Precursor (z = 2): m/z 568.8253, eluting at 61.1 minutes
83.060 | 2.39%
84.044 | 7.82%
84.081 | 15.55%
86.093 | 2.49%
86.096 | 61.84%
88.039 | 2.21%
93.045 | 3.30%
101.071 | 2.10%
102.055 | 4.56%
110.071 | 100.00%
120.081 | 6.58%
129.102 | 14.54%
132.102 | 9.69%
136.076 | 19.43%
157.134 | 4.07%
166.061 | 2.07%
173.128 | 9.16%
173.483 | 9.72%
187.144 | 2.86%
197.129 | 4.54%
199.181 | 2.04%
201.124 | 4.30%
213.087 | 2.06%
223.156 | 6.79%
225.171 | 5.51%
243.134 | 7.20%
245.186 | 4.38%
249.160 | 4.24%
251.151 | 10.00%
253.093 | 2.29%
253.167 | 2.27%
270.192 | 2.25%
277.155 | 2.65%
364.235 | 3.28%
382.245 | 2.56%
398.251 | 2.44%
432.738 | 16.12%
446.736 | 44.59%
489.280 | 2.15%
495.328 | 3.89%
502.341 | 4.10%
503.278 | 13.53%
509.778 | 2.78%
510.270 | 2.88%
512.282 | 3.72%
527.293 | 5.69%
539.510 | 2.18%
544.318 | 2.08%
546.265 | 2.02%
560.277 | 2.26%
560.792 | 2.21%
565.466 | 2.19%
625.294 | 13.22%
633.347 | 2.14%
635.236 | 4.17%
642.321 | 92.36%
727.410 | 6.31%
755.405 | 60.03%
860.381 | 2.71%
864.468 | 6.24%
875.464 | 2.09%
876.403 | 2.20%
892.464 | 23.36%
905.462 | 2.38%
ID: RLQEDLHIL - moderate, 70%; else LGRAEDLHLL - very weak, 30%
The evidence is split between these peptides.
Fragment matches (best match): 110.071 -> immonium H, 642.321 -> b5, 86.096 -> immonium L/I, 755.405 -> b6, 446.736 -> b7++, 892.464 -> b7, 503.278 -> b8++, 625.294 -> b5-NH3, 251.151 -> int(LH), 132.102 -> y1, 84.044 -> immonium E-H2O, 223.156 -> int(LH-CO), 727.410 -> a6, 864.468 -> a7, 527.293 -> b4, 102.055 -> immonium E, 245.186 -> y2, 495.328 -> y4, 364.235 -> y3-H2O, 510.270 -> b4-NH3, 382.245 -> y3, 398.251 -> b3, 253.167 -> b2-NH3, 270.192 -> b2, 88.039 -> immonium D, 101.071 -> immonium Q

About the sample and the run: The sample material stems from Homo sapiens. Experimental condition: run type: fraction series; strain: SK-N-MC expressing HLA-A*02:01; material: cells; health: Ewing sarcoma; treatment: interferon gamma; dose: 100 IU/mL; time: 24 h; extract: HLA class I peptides (bb7.2 immunoprecipitation); fraction: 3. Protease: none. Spectra were acquired by HCD fragmentation; the instrument was Orbitrap Fusion.